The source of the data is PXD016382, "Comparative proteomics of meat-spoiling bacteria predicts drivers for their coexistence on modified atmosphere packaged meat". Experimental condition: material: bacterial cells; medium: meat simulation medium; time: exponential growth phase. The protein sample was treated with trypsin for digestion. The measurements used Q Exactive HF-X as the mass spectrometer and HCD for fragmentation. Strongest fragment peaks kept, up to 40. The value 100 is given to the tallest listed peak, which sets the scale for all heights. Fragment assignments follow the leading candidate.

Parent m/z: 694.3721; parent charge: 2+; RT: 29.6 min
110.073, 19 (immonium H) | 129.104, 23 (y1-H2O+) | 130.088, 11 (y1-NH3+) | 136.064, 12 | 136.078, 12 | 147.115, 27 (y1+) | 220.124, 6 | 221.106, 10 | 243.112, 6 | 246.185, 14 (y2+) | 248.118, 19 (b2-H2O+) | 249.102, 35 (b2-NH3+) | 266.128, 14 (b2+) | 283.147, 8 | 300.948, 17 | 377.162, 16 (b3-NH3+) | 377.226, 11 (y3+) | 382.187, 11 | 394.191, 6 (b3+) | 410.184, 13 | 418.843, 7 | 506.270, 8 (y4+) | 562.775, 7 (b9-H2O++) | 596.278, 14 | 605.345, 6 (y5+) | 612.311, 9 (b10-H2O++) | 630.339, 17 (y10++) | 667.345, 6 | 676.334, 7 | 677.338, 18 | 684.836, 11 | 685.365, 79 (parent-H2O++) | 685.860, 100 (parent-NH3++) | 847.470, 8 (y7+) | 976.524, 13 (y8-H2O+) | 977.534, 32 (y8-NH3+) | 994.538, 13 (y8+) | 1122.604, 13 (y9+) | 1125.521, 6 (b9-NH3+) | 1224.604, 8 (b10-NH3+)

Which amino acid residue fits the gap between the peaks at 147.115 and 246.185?
gap=99.070; residue=valine (V); residue mass=99.068

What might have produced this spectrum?
QHQFNKVEMVK - 0.99

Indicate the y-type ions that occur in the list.
y1, y2, y3, y4, y5, y7, y8, y9 and y10.

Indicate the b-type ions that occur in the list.
b2 and b3.